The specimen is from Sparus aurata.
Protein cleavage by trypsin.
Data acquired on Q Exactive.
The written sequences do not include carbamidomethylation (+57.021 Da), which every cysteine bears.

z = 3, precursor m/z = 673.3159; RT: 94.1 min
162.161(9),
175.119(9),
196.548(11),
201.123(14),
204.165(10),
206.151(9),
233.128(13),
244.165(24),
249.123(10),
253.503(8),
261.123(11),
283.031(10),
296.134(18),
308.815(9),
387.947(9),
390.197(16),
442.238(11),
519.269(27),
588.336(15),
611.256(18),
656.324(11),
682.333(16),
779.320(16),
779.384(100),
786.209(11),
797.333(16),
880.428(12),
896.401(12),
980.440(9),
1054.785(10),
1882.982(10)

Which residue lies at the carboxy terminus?
R, that is, arginine.

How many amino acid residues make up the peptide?
16 residues.

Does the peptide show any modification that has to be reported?
No, none.

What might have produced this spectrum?
#1 TGHWEWVNQTPYVMNR | 99%

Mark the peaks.
y1 (175.119), y4 (519.269), y5 (682.333), y6 (779.384), y6++ (390.197), y7 (880.428), b3 (296.134), b5 (611.256), b6 (797.333), b7 (896.401), b6-H2O (779.320), int(PY-CO) (233.128), int(PY) (261.123)

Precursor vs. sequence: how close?
The error is -0.3 ppm, given a calculated m/z of 673.3161.

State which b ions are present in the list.
b3, b5, b6 and b7.

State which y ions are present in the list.
y1, y4, y5, y6 and y7.